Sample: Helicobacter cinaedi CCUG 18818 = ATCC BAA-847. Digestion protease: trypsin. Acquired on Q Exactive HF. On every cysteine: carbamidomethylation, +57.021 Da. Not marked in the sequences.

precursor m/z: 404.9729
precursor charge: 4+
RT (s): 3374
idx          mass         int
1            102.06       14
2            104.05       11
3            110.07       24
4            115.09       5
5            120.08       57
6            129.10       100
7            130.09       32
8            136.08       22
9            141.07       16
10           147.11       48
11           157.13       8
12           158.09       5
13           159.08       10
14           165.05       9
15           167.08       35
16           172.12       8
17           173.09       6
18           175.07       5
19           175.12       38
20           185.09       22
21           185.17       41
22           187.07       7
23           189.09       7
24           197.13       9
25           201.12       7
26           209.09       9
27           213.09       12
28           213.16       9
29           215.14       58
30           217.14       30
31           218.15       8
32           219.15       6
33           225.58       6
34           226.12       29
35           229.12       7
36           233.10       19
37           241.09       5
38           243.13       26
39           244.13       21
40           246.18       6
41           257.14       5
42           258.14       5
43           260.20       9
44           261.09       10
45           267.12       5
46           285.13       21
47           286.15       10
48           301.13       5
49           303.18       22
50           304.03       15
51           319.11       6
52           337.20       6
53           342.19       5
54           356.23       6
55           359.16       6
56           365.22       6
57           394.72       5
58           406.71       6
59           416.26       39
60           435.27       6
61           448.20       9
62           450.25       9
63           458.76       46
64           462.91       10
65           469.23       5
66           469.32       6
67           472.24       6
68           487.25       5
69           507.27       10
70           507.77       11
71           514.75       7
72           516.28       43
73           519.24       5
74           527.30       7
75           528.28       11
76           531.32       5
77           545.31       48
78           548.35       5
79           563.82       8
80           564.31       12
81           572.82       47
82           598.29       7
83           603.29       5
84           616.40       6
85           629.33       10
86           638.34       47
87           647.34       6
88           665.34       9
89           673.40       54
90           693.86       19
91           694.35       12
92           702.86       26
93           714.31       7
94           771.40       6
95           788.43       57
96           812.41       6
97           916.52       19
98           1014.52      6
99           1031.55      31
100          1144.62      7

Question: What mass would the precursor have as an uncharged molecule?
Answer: 1615.862 Da, found by subtracting 1.00728 from the m/z and multiplying the difference by 4.

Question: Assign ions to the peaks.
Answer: {"102.06": "E immonium", "104.05": "M immonium", "158.09": "y1-NH3", "175.12": "y1", "185.17": "a2", "201.12": "int(LD-CO)", "213.16": "b2", "215.14": "int(LE-CO)", "229.12": "int(LD)", "233.10": "int(EM-CO)", "243.13": "int(LE)", "244.13": "int(DK)", "258.14": "int(KE)", "261.09": "int(EM)", "286.15": "y2-NH3", "303.18": "y2", "337.20": "y5(2+)", "359.16": "int(DKD)", "394.72": "y6(2+)", "406.71": "b7-NH3(2+)", "416.26": "y3", "450.25": "y7-NH3(2+)", "458.76": "y7(2+)", "472.24": "int(LDKD)", "487.25": "int(DKDK)", "507.27": "y8-H2O(2+)", "507.77": "y8-H2O(2+)+i", "516.28": "y8(2+)", "527.30": "y4-H2O", "528.28": "y4-NH3", "545.31": "y4", "563.82": "y9-H2O(2+)", "564.31": "y9-NH3(2+)", "572.82": "y9(2+)", "629.33": "y10-H2O(2+)", "638.34": "y10(2+)", "673.40": "y5", "693.86": "y11-H2O(2+)", "694.35": "y11-NH3(2+)", "702.86": "y11(2+)", "771.40": "y6-NH3", "788.43": "y6", "916.52": "y7", "1014.52": "y8-NH3", "1031.55": "y8", "1144.62": "y9"}

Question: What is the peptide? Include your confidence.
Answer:
1) VLEMLDKDKEIQR: 0.99

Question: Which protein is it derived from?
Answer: phosphoglycolate phosphatase (HCBAA847_1271, A0AAI8QH83), residues 149 to 161 (not unique: other genes encoding it, 1).

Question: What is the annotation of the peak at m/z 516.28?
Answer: The ion observed at m/z 516.28 is y8(2+). It represents the last 8 residues (DKDKEIQR), charge 2+.

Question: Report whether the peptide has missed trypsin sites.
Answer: The sequence shows 2: after K7 and K9.

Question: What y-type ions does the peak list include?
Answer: y1, y2, y3, y4, y5, y6, y7, y8, y9, y10 and y11.